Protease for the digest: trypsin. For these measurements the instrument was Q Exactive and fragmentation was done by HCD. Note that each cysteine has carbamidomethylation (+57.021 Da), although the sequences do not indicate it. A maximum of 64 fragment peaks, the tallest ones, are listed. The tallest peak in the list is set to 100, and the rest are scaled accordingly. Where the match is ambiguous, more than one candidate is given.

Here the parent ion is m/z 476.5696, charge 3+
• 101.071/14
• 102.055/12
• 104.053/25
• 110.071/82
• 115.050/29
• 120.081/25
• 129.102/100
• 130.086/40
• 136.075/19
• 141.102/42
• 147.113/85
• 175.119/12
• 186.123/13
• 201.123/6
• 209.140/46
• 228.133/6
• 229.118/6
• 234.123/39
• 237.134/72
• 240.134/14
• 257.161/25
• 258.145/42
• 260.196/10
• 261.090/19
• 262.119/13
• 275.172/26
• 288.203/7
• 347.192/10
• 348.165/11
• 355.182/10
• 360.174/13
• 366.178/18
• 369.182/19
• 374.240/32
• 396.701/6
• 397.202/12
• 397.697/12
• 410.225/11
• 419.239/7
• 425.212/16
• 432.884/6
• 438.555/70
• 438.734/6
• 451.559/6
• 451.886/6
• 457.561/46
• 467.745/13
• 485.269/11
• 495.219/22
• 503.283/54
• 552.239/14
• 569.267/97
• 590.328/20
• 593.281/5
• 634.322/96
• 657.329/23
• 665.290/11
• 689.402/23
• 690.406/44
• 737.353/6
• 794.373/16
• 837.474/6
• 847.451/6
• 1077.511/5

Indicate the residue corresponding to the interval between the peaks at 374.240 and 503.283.
A gap of 129.043 fits glutamate (E), residue mass 129.043.

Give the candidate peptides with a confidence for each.
HVEEGK[GG]MEVQK (99%)

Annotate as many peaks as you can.
101.071: Imm-Q
102.055: Imm-E
104.053: Imm-M
110.071: Imm-H
129.102: y1-H2O
130.086: y1-NH3
147.113: y1
201.123: int. VE-CO
209.140: a2
228.133: int. VQ
229.118: int. VE
237.134: b2
257.161: y2-H2O
258.145: y2-NH3
261.090: int. ME
275.172: y2
348.165: b3-H2O
366.178: b3
374.240: y3
397.697: b6 2+
438.734: y6 2+
485.269: y4-H2O
495.219: b4
503.283: y4
552.239: b5
634.322: y5
794.373: b6

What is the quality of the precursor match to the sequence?
Calc. m/z 476.5698, error -0.3 ppm.

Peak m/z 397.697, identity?
Ion: b6 2+. m/z: 397.697. Corresponds to the first 6 residues (HVEEGK), charge 2+.

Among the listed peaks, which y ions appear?
y1, y2, y3, y4, y5 and y6.

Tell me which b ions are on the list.
b2, b3, b4, b5 and b6.